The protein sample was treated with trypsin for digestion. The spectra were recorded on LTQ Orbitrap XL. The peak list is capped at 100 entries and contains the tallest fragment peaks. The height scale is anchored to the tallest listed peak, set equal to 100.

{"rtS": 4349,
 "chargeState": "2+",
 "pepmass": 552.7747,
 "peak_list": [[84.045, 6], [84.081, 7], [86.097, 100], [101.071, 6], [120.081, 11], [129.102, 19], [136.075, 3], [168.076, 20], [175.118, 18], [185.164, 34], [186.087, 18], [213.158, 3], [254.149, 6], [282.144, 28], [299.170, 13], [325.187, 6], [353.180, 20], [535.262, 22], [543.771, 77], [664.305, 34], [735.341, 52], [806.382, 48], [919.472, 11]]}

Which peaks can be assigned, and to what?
[(84.045, "imm E-H2O"), (86.097, "imm L/I"), (101.071, "a1"), (168.076, "b2-H2O"), (175.118, "y1"), (186.087, "b2"), (282.144, "b3-NH3"), (299.170, "b3"), (353.180, "b4-NH3"), (535.262, "y4"), (543.771, "p-H2O²⁺"), (664.305, "y5"), (735.341, "y6"), (806.382, "y7")]

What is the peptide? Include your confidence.
QGLAAEC(cam)SLR - 0.99

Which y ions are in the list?
y1, y4, y5, y6 and y7.

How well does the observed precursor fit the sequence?
The theoretical m/z is 552.7769, which gives an error of -4.1 ppm.